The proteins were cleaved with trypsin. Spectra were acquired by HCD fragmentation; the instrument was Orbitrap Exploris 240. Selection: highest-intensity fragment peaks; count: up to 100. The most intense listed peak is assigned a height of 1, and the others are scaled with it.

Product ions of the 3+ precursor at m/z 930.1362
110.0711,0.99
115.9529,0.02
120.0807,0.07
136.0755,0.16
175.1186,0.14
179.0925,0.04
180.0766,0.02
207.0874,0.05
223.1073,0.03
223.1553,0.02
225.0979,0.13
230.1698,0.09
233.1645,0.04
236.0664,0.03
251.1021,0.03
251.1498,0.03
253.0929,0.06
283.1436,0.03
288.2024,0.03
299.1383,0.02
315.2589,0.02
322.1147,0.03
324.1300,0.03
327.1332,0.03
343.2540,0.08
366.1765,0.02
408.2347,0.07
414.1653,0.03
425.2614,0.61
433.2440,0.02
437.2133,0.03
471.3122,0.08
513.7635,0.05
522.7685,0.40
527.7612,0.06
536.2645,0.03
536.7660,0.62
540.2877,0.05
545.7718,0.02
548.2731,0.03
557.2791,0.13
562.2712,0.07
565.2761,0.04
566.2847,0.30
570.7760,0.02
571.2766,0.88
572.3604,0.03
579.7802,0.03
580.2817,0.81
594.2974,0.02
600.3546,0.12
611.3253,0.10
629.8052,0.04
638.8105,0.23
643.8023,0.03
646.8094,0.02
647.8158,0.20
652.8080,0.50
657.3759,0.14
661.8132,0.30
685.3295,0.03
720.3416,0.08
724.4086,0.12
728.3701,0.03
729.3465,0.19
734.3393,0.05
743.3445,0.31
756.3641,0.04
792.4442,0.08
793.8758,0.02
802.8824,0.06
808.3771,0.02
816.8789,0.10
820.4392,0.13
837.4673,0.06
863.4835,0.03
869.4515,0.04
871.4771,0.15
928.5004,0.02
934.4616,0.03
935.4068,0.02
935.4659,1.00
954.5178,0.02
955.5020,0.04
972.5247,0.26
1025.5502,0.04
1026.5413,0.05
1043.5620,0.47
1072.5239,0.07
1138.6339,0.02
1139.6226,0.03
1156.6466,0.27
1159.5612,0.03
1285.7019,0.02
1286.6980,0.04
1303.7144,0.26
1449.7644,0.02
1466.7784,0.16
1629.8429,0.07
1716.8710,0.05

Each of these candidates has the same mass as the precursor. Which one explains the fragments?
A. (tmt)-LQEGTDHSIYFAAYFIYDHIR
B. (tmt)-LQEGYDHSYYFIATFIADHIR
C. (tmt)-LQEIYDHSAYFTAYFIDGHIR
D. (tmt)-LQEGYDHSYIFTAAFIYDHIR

Candidate B.

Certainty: 99%
Matched peaks:
ion	m/z
imm(H)	110.07
imm(F)	120.08
imm(Y)	136.08
y1	175.12
int HS-H2O	207.09
int SY-CO	223.11
int HI-CO	223.16
int HS	225.10
intact tag	230.17
int SY	251.10
int HI	251.15
int DH	253.09
y2	288.20
int YY-CO	299.14
a1	315.26
int ADH	324.13
int YY	327.13
b1	343.25
int DHI	366.18
y3-NH3	408.23
int SYY	414.17
y3	425.26
int FIAT	433.24
int IADH	437.21
b2	471.31
b7-H2O^2+	527.76
b7^2+	536.77
y4	540.29
b8-H2O^2+	571.28
a3	572.36
b8^2+	580.28
y5-NH3	594.30
b3	600.35
y5	611.33
b9-H2O^2+	652.81
b4	657.38
b9^2+	661.81
y6	724.41
b10-H2O^2+	734.34
b10^2+	743.34
a5	792.44
b11^2+	816.88
b5	820.44
y7	871.48
b6	935.47
y8-H2O	954.52
y8-NH3	955.50
y8	972.52
y9-H2O	1025.55
y9-NH3	1026.54
y9	1043.56
b7	1072.52
y10-H2O	1138.63
y10-NH3	1139.62
y10	1156.65
b8	1159.56
y11-H2O	1285.70
y11-NH3	1286.70
y11	1303.71
y12	1466.78
y13	1629.84
y14	1716.87